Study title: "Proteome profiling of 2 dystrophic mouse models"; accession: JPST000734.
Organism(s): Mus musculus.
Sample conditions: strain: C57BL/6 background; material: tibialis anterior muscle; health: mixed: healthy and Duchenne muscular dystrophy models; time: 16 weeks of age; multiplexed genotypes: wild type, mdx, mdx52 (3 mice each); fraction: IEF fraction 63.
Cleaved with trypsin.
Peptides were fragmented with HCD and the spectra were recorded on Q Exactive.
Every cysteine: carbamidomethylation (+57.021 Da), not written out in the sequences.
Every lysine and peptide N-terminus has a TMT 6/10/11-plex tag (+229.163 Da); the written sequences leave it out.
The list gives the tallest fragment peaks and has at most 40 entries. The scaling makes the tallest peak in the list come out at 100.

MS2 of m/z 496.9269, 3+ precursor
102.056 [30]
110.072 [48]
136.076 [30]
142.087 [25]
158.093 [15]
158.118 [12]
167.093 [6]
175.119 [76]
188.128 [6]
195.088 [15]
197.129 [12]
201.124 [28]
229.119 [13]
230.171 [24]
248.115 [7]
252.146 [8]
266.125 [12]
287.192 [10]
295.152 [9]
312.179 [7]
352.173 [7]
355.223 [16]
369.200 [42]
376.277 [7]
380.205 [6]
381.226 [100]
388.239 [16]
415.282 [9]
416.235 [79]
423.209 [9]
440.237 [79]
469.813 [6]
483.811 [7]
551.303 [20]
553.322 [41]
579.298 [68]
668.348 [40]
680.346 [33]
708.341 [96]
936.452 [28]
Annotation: 708.341 (b4) | 440.237 (y4) | 416.235 (b2) | 175.119 (y1) | 579.298 (b3) | 110.072 (H immonium) | 369.200 (y3) | 553.322 (y5) | 668.348 (y6) | 680.346 (a4) | 102.056 (E immonium) | 136.076 (Y immonium) | 201.124 (internal-ID-28) | 936.452 (b6) | 230.171 (whole tag) | 551.303 (a3) | 388.239 (a2) | 158.093 (y1-17) | 195.088 (internal-GH) | 229.119 (internal-ID) | 266.125 (internal-AGH) | 287.192 (b1) | 295.152 (y2-17) | 423.209 (y4-17) | 312.179 (y2) | 352.173 (y3-17) | 167.093 (internal-GH-28)
Candidates:
1. GEYEIDIAGHR, 0.99
Modified residues: only the fixed ones | Share of listed intensity explained: 80% | Backbone bonds with an ion: 10 of 10 | Protein match: Pyruvate dehydrogenase phosphatase regulatory subunit, mitochondrial (Pdpr, Q7TSQ8)